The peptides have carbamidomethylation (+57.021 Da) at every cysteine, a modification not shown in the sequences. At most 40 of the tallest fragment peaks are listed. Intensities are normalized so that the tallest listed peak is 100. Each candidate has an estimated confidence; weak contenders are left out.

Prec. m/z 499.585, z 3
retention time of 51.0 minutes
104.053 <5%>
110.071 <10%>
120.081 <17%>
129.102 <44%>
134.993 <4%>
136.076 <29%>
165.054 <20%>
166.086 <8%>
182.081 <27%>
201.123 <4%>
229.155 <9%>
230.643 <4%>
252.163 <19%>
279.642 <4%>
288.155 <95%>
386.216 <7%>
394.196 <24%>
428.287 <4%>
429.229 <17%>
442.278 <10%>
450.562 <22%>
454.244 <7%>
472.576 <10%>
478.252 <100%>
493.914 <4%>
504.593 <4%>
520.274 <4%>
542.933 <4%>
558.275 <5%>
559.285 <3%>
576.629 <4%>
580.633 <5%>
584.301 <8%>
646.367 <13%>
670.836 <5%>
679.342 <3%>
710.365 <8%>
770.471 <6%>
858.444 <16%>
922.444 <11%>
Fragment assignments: 478.252 -> p-CH4SO+++, 288.155 -> b4++, 394.196 -> b6++, 120.081 -> imm F, 858.444 -> y7-CH4SO, 646.367 -> y5-CH4SO, 922.444 -> y7, 710.365 -> y5, 166.086 -> y1, 584.301 -> b9-NH3++, 558.275 -> b4-NH3, 104.053 -> imm M, 493.914 -> p-NH3+++, 279.642 -> b4-NH3++, 520.274 -> b8-NH3++, 230.643 -> b3++
Ranked matches:
- RFRDPDLRQM(+15.99)F (very strong, 99%)
Modified residues: oxidation on M10; Calculated mass: 1495.7354 Da; Intensity explained: 54%; Bond coverage: 4 of 10; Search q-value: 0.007; Precursor neutral mass: 1495.733 Da; Residues the ladder does not order: R1-R3, P5-D6, L7-M10

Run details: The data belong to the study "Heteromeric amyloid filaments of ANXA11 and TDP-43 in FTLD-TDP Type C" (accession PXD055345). The sample was prepared from Homo sapiens. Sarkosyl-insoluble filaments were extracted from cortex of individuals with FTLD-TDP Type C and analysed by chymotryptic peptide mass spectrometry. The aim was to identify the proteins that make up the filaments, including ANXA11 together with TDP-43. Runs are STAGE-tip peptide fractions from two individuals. Proteolytic enzyme: chymotrypsin. These are HCD spectra acquired on Q Exactive Plus.